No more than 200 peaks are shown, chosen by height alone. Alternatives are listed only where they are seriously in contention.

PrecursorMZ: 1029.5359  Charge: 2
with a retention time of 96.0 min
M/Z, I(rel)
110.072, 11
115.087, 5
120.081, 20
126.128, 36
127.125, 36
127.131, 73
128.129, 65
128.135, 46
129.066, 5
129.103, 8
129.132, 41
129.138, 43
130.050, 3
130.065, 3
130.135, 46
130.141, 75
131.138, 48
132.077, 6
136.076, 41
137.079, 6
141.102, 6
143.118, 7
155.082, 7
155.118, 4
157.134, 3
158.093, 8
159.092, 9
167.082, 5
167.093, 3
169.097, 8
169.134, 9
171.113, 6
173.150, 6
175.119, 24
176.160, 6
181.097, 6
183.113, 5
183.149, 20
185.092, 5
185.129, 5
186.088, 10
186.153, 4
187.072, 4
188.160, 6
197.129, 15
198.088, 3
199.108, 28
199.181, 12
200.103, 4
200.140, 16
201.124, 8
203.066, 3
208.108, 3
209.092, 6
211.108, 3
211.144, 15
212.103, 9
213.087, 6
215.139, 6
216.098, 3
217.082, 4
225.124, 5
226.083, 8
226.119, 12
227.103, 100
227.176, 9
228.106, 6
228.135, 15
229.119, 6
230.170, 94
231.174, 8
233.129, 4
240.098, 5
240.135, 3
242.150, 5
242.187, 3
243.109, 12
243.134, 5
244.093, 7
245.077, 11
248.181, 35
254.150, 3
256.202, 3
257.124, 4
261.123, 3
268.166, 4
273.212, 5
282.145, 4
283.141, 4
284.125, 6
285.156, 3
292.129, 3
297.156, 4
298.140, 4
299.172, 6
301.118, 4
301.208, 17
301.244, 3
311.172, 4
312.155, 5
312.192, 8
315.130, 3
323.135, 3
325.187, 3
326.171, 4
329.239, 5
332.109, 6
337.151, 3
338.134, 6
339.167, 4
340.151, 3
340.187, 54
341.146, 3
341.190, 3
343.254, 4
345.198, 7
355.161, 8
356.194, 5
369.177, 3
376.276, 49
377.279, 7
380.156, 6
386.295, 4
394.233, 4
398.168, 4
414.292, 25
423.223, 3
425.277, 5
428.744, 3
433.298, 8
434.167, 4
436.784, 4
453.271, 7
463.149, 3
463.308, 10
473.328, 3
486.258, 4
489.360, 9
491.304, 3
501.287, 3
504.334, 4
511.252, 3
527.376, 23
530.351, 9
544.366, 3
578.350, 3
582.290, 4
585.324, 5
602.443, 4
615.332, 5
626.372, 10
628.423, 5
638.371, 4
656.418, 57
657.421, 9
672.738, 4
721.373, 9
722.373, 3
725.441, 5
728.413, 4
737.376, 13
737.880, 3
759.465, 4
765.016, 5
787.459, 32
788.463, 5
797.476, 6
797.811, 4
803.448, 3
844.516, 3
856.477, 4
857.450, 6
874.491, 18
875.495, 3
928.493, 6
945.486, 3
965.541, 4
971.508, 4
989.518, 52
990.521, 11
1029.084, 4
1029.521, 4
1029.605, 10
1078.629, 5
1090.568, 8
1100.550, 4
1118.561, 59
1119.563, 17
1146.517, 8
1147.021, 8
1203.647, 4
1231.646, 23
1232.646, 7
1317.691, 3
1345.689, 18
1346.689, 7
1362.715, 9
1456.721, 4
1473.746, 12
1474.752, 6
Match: (tmt)-AILEMSDELNQPEIIGG, 99%
PTMs: a TMT 6/10/11-plex tag on the N-terminus
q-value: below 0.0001
Protein: DNA-directed RNA polymerase subunit omega (rpoZ, Q31MH9)
Species: Synechococcus elongatus
Measured neutral mass: 2057.057 Da
Ion assignments:
585.324: y6
301.208: b1
414.292: b2
527.376: b3
656.418: b4
787.459: b5
874.491: b6
989.518: b7
1118.561: b8
1231.646: b9
1345.689: b10
1473.746: b11
228.135: y3-H2O
856.477: b6-H2O
971.508: b7-H2O
1100.550: b8-H2O
1456.721: b11-NH3
273.212: a1
386.295: a2
628.423: a4
759.465: a5
1090.568: a8
1203.647: a9
1317.691: a10
332.109: int. SDE
337.151: int. QPE-H2O
340.187: int. PEI
355.161: int. QPE
356.194: int. LNQ
453.271: int. PEII
463.149: int. EMSD
230.170: whole tag
126.128: reporter
127.125: reporter
127.131: reporter
128.129: reporter
128.135: reporter
129.132: reporter
129.138: reporter
130.135: reporter
130.141: reporter
131.138: reporter
231.174: whole tag+i
341.190: int. PEI+i
657.421: b4+i
788.463: b5+i
875.495: b6+i
990.521: b7+i
1119.563: b8+i
1232.646: b9+i
1346.689: b10+i
1474.752: b11+i

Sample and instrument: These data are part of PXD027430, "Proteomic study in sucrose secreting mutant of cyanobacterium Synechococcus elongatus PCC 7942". The sample comes from Synechococcus elongatus PCC 7942 = FACHB-805. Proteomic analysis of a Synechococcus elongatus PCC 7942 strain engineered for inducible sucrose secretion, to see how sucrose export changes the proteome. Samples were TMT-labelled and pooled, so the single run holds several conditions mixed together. Recorded for this sample: strain: PCC 7942. Proteolytic enzyme: trypsin. Instrument: Q Exactive HF.